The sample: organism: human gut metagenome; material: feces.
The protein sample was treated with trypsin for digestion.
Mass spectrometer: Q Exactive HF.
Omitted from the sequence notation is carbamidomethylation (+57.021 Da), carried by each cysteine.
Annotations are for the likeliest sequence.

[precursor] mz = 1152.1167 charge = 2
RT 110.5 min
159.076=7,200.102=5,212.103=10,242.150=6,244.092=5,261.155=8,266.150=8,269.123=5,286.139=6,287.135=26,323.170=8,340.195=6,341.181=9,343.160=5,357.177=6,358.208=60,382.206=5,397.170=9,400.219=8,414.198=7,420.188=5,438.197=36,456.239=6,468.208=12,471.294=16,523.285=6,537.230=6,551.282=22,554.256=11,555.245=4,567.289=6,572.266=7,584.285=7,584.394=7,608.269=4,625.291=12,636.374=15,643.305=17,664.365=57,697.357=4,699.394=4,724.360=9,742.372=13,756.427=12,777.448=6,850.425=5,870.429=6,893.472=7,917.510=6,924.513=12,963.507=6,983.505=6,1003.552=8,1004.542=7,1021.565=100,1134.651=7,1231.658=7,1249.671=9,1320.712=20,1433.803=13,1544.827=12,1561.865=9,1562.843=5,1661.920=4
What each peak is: 159.076 is b2+, 200.102 is internal-AQ, 212.103 is internal-PN, 242.150 is internal-QL, 244.092 is internal-GDA, 261.155 is y2+, 266.150 is internal-PPA, 269.123 is b3-H2O+, 286.139 is internal-LGD, 287.135 is b3+, 323.170 is internal-PPAG, 340.195 is y3-H2O+, 341.181 is y3-NH3+, 343.160 is internal-GDAV, 357.177 is internal-LGDA, 358.208 is y3+, 382.206 is b4-H2O+, 400.219 is b4+, 414.198 is internal-QLGD, 438.197 is internal-PPAGD, 471.294 is y4+, 551.282 is internal-PPAGDI, 554.256 is b6-H2O+, 555.245 is b6-NH3+, 572.266 is b6+, 625.291 is b7-H2O+, 643.305 is b7+, 724.360 is b8-H2O+, 742.372 is b8+, 756.427 is y7+, 870.429 is b9+, 924.513 is y9+, 983.505 is b10+, 1003.552 is y10-H2O+, 1004.542 is y10-NH3+, 1021.565 is y10+, 1134.651 is y11+, 1231.658 is y12-H2O+, 1249.671 is y12+, 1320.712 is y13+, 1433.803 is y14+, 1544.827 is y15-NH3+, 1561.865 is y15+, 1562.843 is y15+ 13C
Likeliest peptide: SAQLGDAVQLAS(fo)LPPAGDILPNK, strong, 90%
Precursor error: +0.9 ppm; Explained intensity: 76%; Observed mass: 2302.219 Da; Order not fixed by the main ion series: S1-A2, G5-D6, P15-A16, G17-I19, N22-K23